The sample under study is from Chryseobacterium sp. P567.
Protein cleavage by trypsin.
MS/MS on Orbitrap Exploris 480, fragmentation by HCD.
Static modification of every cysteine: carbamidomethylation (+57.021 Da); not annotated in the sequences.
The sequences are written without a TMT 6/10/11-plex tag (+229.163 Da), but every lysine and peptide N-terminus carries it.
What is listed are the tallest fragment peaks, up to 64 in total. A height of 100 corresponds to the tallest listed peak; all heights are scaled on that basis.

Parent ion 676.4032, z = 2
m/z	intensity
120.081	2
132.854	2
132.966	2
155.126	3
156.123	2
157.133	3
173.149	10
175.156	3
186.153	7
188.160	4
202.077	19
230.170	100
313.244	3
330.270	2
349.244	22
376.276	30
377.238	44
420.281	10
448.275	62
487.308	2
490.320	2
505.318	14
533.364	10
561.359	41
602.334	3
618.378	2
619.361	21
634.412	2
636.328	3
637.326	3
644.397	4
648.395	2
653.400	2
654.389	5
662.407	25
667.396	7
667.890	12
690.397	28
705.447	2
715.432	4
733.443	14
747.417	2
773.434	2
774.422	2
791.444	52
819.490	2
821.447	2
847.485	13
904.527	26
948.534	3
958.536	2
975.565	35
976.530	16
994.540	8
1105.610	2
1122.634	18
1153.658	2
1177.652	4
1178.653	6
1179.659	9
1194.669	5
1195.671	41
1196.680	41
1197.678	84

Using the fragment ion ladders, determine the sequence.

Neutral mass 1350.792 Da (precursor m/z 676.4032, 2+).

The y series goes from the C-terminus, and its starting value is water plus a proton (19.018):
y1 376.276: +357.258 = K(+229.16)
y2 505.318: +129.042 = E
y3 619.361: +114.043 = N
y4 690.397: +71.036 = A
y5 791.444: +101.047 = T
y6 904.527: +113.083 = L/I
y7 975.565: +71.038 = A
How far from the last y ion to MH+? 376.23 = F with the terminal +229.16

For the b series, read from the N-terminus and start from a proton (1.007):
b1 377.238: +376.231 = F with the terminal +229.16
b2 448.275: +71.037 = A
b3 561.359: +113.084 = L/I
b4 662.407: +101.048 = T
b5 733.443: +71.036 = A
b6 847.485: +114.042 = N
b7 976.530: +129.045 = E
From the last b ion to the whole peptide (MH+, less water): 357.26 = K(+229.16)

Spectrum assigned to FAITANEK (calc. 1350.791 Da). These steps cannot tell L from I.

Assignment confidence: almost certain, 99%
Matched peaks: [(376.28, "y1 +K"), (505.32, "y2 +E"), (619.36, "y3 +N"), (690.40, "y4 +A"), (791.44, "y5 +T"), (904.53, "y6 +I"), (975.57, "y7 +A"), (377.24, "b1 +F"), (448.28, "b2 +A"), (561.36, "b3 +I"), (662.41, "b4 +T"), (733.44, "b5 +A"), (847.49, "b6 +N"), (976.53, "b7 +E"), (487.31, "y2-H2O"), (602.33, "y3-NH3"), (773.43, "y5-H2O"), (774.42, "y5-NH3"), (644.40, "b4-H2O"), (715.43, "b5-H2O"), (349.24, "a1"), (420.28, "a2"), (533.36, "a3"), (634.41, "a4"), (705.45, "a5"), (819.49, "a6"), (948.53, "a7"), (667.40, "parent-H2O²⁺"), (667.89, "parent-NH3²⁺"), (120.08, "immonium F"), (230.17, "whole tag")]